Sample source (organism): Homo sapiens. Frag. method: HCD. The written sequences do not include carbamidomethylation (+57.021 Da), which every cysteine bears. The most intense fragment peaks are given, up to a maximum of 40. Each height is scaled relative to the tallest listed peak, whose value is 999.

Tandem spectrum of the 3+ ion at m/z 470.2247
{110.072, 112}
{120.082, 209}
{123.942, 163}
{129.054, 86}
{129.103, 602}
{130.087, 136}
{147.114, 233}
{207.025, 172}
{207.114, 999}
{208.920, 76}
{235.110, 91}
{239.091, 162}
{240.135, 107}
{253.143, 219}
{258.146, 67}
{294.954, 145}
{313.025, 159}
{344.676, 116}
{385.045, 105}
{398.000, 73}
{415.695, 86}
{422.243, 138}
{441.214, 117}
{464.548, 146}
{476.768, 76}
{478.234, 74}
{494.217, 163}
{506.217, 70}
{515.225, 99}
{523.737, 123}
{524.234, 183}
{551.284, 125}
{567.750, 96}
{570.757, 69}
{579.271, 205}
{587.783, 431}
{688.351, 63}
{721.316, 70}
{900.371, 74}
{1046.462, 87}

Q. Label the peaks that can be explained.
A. y1 (147.114), y3 (422.243), y4 (551.284), y5 (688.351), y5++ (344.676), y8 (1046.462), y8++ (523.737), y9++ (587.783), y10+++ (441.214), b2 (235.110), b4 (478.234), b6 (721.316), b8++ (494.217), b9++ (567.750), y1-H2O (129.103), y1-NH3 (130.087), y2-NH3 (258.146), y8-NH3++ (515.225), y9-NH3++ (579.271), a2 (207.114), parent-NH3+++ (464.548), Imm-H (110.072), Imm-F (120.082)

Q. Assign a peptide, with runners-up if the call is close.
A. SFKDENHEFQK
Certainty: 0.99
Other candidates: none